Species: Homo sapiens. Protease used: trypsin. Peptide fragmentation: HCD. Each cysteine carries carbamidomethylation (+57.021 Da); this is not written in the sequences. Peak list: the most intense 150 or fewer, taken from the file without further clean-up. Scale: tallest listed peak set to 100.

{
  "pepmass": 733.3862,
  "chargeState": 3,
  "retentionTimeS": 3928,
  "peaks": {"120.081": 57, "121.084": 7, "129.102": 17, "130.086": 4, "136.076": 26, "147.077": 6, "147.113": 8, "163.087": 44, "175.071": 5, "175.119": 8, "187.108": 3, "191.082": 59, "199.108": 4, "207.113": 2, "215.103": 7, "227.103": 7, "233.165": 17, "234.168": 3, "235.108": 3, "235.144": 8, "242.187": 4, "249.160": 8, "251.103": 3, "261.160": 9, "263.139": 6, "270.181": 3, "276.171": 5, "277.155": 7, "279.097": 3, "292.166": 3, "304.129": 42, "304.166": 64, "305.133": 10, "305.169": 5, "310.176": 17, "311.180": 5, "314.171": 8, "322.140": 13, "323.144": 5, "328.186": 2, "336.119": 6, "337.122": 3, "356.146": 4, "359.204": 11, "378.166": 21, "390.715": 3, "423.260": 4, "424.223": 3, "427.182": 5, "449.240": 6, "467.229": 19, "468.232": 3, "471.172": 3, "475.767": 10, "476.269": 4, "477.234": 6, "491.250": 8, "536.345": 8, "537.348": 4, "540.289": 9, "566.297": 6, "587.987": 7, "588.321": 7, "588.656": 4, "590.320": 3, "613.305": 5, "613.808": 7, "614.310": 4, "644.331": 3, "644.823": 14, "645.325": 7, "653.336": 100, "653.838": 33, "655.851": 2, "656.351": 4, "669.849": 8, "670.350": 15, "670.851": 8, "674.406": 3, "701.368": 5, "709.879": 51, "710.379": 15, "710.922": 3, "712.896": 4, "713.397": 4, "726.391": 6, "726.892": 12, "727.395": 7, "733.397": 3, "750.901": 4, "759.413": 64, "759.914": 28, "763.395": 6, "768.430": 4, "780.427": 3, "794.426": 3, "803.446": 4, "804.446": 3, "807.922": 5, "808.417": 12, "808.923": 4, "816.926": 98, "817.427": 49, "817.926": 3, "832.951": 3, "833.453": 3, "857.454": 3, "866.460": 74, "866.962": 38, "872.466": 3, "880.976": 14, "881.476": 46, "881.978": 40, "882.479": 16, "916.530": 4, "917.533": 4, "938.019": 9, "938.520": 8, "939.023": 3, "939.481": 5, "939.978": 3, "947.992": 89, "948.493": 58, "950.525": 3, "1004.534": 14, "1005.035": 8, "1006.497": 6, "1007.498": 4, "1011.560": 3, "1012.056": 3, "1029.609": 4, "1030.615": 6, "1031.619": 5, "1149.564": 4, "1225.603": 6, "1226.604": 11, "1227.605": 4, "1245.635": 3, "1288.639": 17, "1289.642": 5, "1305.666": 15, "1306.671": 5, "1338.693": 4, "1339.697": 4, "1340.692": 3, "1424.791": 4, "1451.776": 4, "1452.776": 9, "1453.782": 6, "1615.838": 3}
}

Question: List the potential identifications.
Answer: (carb)-FIYVDVLPEEAVGHARPSR (confident, 99%)

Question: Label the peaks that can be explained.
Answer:
- 175.12: y1
- 359.20: y3
- 780.43: y7
- 390.72: y7(2+)
- 950.53: y9
- 475.77: y9(2+)
- 540.29: y10(2+)
- 1305.67: y12
- 653.34: y12(2+)
- 709.88: y13(2+)
- 759.41: y14(2+)
- 816.93: y15(2+)
- 866.46: y16(2+)
- 947.99: y17(2+)
- 1004.53: y18(2+)
- 191.08: b1
- 304.17: b2
- 467.23: b3
- 566.30: b4
- 763.40: y7-NH3
- 1288.64: y12-NH3
- 644.33: y12-H2O(2+)
- 644.82: y12-NH3(2+)
- 701.37: y13-NH3(2+)
- 750.90: y14-NH3(2+)
- 807.92: y15-H2O(2+)
- 808.42: y15-NH3(2+)
- 857.45: y16-H2O(2+)
- 939.48: y17-NH3(2+)
- 163.09: a1
- 276.17: a2
- 187.11: int. VD-CO
- 199.11: int. PE-CO
- 215.10: int. VD
- 227.10: int. PE
- 235.14: int. YV-CO
- 249.16: int. IY-CO
- 263.14: int. YV
- 277.16: int. IY
- 314.17: int. VDV
- 328.19: int. DVL
- 356.15: int. PEE
- 378.17: int. YVD
- 427.18: int. PEEA
- 477.23: int. YVDV
- 491.25: int. IYVD
- 120.08: imm F
- 136.08: imm Y
- 121.08: imm F iso1
- 305.17: b2 iso1
- 468.23: b3 iso1
- 476.27: y9(2+) iso1
- 645.33: y12-NH3(2+) iso1
- 653.84: y12(2+) iso1
- 710.38: y13(2+) iso1
- 759.91: y14(2+) iso1
- 808.92: y15-NH3(2+) iso1
- 817.43: y15(2+) iso1
- 817.93: y15(2+) iso2
- 866.96: y16(2+) iso1
- 939.98: y17-NH3(2+) iso1
- 948.49: y17(2+) iso1
- 1005.04: y18(2+) iso1
- 1289.64: y12-NH3 iso1
- 1306.67: y12 iso1

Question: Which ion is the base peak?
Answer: It is y12(2+) at m/z 653.336: the last 12 residues (PEEAVGHARPSR), charge 2+.

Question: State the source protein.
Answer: SAM and SH3 domain-containing protein 3 (SASH3, O75995), residues 226 to 244.

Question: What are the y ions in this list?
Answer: y1, y3, y7, y9, y10, y12, y13, y14, y15, y16, y17 and y18.